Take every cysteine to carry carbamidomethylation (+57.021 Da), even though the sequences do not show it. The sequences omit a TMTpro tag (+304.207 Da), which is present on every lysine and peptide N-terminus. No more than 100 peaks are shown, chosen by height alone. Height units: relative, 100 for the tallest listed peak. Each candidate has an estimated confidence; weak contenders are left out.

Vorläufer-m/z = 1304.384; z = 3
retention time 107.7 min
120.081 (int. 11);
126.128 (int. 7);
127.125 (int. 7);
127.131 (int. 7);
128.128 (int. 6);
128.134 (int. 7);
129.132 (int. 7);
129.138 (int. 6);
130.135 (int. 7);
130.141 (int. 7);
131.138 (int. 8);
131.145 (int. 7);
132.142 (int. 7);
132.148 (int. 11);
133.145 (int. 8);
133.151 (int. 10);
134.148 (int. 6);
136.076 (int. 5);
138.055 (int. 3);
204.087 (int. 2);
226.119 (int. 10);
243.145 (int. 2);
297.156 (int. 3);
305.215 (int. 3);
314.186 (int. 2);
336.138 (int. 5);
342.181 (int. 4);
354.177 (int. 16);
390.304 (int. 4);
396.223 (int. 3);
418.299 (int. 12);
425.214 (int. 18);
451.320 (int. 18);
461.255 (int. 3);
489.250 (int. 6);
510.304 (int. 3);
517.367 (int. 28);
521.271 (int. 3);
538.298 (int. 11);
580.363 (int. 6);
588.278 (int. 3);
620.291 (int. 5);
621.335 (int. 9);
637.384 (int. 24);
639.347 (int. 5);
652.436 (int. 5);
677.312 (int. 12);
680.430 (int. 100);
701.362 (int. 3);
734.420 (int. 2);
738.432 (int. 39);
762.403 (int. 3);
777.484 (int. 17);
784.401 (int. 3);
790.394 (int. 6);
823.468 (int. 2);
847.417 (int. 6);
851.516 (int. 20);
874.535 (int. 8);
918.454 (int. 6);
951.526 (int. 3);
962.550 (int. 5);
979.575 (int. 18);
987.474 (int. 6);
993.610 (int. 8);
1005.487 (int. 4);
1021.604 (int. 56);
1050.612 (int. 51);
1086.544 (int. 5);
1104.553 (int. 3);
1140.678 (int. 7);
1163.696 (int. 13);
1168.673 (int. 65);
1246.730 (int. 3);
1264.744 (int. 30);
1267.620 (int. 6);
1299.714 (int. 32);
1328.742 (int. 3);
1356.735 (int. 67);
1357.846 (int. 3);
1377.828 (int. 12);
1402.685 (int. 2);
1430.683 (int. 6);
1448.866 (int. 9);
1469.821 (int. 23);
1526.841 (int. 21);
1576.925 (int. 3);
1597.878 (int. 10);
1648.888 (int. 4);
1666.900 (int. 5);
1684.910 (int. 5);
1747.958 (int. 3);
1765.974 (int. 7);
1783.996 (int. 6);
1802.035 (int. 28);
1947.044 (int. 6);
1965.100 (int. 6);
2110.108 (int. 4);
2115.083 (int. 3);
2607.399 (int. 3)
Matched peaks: y1 +K (451.32); y2 +E (580.36); y3 +G (637.38); y4 +T (738.43); y5 +I (851.52); y6 +Q (979.58); y7 +A (1050.61); y8 +I (1163.70); y9 +T (1264.74); y10 +I (1377.83); y11 +A (1448.87); y12 +Q (1576.93); y14 +PQ (1802.04); y15 +Y (1965.10); b1 +L (418.30); b2 +V (517.37); b3 +Y (680.43); b4 +P (777.48); b5 +P (874.54); b6 +F (1021.60); b7 +F (1168.67); b8 +M (1299.71); b9 +G (1356.74); b10 +L (1469.82); b11 +G (1526.84); b12 +A (1597.88); b13 +S (1684.91); b15 +VY (1947.04); b16 +Y (2110.11); y6-17 (962.55); y9-18 (1246.73); b13-18 (1666.90); b14-18 (1765.97); a1 (390.30); a3 (652.44); a6 (993.61); a7 (1140.68); a9 (1328.74); int(PQ) (226.12); int(FMG) (336.14); int(PPF) (342.18); int(PQQ) (354.18); int(PQQA) (425.21); int(PPFF) (489.25); int(PQQAI) (538.30); int(PPFFM) (620.29); int(PQQAIT) (639.35); int(PPFFMG) (677.31); imm(F) (120.08); imm(Y) (136.08); tag ion (305.22); tag reporter (126.13); tag reporter (127.13); tag reporter (127.13); tag reporter (128.13); tag reporter (128.13); tag reporter (129.13); tag reporter (129.14); tag reporter (130.14); tag reporter (130.14); tag reporter (131.14); tag reporter (131.15); tag reporter (132.14); tag reporter (132.15); tag reporter (133.15); tag reporter (133.15); tag reporter (134.15)
Leading candidate: LVYPPFFMGLGASVYYPQQAITIAQITGEK [99%]
Modifications: only the fixed ones | Molecular formula: C173[13C]14H286N36[15N]4O48S | Theoretical neutral mass: 3910.1240 Da | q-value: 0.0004

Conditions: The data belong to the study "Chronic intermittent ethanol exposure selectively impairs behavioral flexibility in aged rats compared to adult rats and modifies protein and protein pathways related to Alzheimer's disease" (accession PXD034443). Species of origin: Rattus norvegicus. The sample: material: hippocampus; time: young adult (8 weeks old at start); tmt mix: ethanol gavage and water gavage rats; fraction: 4. The proteins had been digested by trypsin. The experiment used Q Exactive HF as its mass spectrometer.